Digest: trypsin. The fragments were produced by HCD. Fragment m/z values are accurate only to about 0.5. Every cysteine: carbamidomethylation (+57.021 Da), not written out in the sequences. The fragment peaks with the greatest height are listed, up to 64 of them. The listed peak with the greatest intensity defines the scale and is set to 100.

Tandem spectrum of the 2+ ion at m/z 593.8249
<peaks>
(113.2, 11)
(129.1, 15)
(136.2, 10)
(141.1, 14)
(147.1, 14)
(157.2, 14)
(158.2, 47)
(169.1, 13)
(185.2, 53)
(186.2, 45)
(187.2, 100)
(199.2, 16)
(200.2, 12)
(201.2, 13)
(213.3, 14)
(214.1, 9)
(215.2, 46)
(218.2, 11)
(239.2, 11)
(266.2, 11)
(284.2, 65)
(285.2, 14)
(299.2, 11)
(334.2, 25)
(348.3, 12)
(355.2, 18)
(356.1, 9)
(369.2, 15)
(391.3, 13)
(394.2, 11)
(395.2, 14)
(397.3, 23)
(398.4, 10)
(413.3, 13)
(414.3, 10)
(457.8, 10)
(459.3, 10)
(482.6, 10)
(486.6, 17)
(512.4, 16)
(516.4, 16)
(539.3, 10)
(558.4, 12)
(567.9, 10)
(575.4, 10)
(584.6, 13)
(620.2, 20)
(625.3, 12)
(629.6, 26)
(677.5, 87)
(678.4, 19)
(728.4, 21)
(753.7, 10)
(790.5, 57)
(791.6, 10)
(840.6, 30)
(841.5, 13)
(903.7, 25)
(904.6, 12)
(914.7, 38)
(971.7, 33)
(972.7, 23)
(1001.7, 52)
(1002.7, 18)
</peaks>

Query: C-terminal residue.
Lysine, i.e. K.

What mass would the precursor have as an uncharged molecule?
1185.635 Da, obtained as 2 × (m/z − 1.00728).

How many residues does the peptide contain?
12 residues.

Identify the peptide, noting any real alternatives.
NASGEVINALAK (prob. 99%)

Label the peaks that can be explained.
1001.7: y(10), 158.2: a(2), 914.7: y(9), 840.6: y(8)-NH3, 629.6: y(6), 728.4: y(7), 1002.7: y(10) isotope, 516.4: y(5), 147.1: y(1), 841.5: y(8)-NH3 isotope, 558.4: b(6), 218.2: y(2), 459.3: b(5)

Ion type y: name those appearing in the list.
y1, y2, y5, y6, y7, y9 and y10.

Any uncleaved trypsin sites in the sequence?
There are none.

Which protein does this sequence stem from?
Transketolase (DR_2256, Q9RS71), residues 362 to 373.